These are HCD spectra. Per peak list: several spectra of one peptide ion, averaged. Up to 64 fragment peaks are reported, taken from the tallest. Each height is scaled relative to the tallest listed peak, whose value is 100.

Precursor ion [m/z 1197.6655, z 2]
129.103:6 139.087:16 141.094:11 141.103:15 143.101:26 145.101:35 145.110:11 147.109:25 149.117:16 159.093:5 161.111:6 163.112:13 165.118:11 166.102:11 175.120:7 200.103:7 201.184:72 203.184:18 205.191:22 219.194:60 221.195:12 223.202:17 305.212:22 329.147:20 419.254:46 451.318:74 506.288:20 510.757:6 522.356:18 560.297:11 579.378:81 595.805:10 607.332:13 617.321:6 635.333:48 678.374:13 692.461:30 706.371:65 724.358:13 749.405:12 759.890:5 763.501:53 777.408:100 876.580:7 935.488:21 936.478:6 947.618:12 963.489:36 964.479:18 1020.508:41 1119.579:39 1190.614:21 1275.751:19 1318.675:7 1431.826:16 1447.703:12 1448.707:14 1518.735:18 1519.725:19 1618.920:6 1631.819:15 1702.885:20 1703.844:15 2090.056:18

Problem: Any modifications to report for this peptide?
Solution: Affirmative: an iTRAQ 8-plex tag on the N-terminus and an iTRAQ 8-plex tag on K18.

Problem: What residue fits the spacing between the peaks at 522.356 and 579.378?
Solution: Gap 57.022: glycine (G), residue mass 57.021.

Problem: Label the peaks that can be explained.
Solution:
- y1, 451.318
- y2, 522.356
- y3, 579.378
- y4, 692.461
- y5, 763.501
- y6, 876.580
- y7, 947.618
- y10, 1275.751
- y12, 1431.826
- b1, 419.254
- b2, 506.288
- b3, 635.333
- b4, 706.371
- b5, 777.408
- b6, 963.489
- b7, 1020.508
- b8, 1119.579
- b9, 1190.614
- b10, 1318.675
- b11, 1447.703
- b12, 1518.735
- b13, 1631.819
- b14, 1702.885
- b3-18, 617.321
- a3, 607.332
- a4, 678.374
- a5, 749.405
- a6, 935.488
- internal AQ, 200.103
- internal AQE, 329.147
- imm. W, 159.093
- cleaved tag, 305.212
- a6+i, 936.478
- b6+i, 964.479
- b11+i, 1448.707
- b12+i, 1519.725

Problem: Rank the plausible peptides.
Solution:
#1 [iTRAQ8plex]-NSEAAWGVAQEAIAIGAK[iTRAQ8plex] (0.99)

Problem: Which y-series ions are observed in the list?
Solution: y1, y2, y3, y4, y5, y6, y7, y10 and y12.

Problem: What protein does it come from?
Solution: Uncharacterized protein YccU (yccU, P75874), residues 79 to 96.

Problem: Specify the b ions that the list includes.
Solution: b1, b2, b3, b4, b5, b6, b7, b8, b9, b10, b11, b12, b13 and b14.